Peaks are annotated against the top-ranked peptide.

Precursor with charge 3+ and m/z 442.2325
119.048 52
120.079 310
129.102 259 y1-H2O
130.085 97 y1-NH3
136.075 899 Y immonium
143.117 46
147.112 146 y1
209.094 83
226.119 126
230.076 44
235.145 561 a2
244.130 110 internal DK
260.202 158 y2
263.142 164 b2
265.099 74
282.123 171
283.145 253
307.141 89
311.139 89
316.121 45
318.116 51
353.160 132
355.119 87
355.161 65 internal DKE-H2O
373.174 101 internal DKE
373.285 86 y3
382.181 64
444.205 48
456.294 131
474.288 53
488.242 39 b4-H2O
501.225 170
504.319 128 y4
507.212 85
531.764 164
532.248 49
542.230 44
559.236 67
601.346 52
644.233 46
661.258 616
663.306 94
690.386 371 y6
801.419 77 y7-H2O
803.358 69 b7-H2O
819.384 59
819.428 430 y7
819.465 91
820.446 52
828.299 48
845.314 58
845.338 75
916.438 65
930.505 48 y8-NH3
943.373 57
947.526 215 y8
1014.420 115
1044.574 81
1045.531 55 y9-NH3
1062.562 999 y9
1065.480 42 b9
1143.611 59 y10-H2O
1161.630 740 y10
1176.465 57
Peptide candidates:
1. YVDKEGEMLLK | very strong, 99%
Mods: none; Formula: C59H97N13O19S; Calculated mass: 1323.6744 Da; Precursor error: +0.9 ppm; Explained intensity: 59%; Bonds covered: 9 of 10; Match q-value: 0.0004; Order not shown by the fragments: G6-E7

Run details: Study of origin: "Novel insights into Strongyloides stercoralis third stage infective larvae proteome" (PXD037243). The biological material was derived from Strongyloides stercoralis. The protease here was trypsin. The mass spectrometer used for acquisition was TripleTOF 5600.